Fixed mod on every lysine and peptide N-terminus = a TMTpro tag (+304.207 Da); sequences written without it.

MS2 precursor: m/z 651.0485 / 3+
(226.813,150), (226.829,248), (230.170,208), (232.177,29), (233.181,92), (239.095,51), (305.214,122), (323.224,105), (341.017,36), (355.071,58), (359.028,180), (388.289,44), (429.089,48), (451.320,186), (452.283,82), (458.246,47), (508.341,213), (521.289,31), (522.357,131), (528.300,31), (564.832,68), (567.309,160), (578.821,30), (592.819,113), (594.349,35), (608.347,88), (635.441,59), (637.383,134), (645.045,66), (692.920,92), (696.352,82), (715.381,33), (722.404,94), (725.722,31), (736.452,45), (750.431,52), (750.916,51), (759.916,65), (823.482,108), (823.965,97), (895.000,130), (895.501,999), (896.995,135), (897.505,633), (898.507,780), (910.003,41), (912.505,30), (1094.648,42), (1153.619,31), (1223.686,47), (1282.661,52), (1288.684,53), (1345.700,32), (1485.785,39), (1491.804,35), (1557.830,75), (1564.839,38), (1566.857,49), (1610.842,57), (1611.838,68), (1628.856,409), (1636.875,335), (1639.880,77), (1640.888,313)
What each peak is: 305.214 tag ion; 451.320 y1; 452.283 b1; 508.341 y2; 564.832 b4^2; 567.309 b2; 608.347 b5^2; 637.383 y3; 645.045 p-H2O^3; 692.920 y7^2; 696.352 b3; 722.404 b7^2; 736.452 y4; 750.431 y8^2; 750.916 b8^2; 823.482 y5
Hits:
  FDEKSVEGK (0.99)
Elemental formula: C69[13C]21H146N14[15N]6O26 | Calculated mass: 1950.1244 Da | Error: -0.4 ppm | From protein: Pyruvate dehydrogenase E1 component (ace, Q6MQR6) | Residues: 391-399 | Protein's organism: Bdellovibrio bacteriovorus | Measured neutral mass: 1950.124 Da | Stretches of unproven order: none

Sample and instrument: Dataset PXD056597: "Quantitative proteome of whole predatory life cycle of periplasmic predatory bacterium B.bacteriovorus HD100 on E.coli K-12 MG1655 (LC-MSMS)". The analysed material came from Bdellovibrio bacteriovorus HD100. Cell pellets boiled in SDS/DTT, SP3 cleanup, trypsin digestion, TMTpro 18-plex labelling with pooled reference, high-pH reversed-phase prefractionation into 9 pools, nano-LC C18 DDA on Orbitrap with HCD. The proteins underwent trypsin digestion. Which instrument? Orbitrap Fusion Lumos.